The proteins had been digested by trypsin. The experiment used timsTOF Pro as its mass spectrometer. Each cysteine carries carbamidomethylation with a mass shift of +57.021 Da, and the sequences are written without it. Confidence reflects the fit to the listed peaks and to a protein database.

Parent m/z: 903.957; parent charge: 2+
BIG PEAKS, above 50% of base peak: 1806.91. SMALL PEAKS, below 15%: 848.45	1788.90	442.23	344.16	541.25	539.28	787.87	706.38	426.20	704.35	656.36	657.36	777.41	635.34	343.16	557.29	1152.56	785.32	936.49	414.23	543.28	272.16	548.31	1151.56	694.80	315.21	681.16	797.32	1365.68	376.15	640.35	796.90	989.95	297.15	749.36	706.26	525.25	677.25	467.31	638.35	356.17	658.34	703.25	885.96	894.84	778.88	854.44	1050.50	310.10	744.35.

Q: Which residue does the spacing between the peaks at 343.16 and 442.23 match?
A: For a gap of 99.07, the match is valine (V), with residue mass 99.07.

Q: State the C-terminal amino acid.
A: Lysine, K.

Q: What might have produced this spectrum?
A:
#1 VN[+0.9840]GAVTITDSAAASATTAGK [0.95]

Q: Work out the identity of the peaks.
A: y6 (548.31) | y7 (635.34) | y8 (706.38) | y9 (777.41) | y10 (848.45) | y12 (1050.50) | y13 (1151.56) | y15 (1365.68) | y18++ (796.90) | b4 (343.16) | b5 (442.23) | b6 (543.28) | b7 (656.36) | b7-H2O (638.35) | b9-H2O (854.44) | a5 (414.23) | p (1806.91) | y13 isotope (1152.56)

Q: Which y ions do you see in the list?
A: y6, y7, y8, y9, y10, y12, y13, y15 and y18.

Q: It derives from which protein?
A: S-layer protein (rsaA, P35828), residues 475 to 494.

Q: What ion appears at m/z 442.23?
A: m/z 442.23 is due to b5, that is, the first 5 residues (VNGAV), charge 1+.

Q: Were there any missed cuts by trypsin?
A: Missed cleavages: none.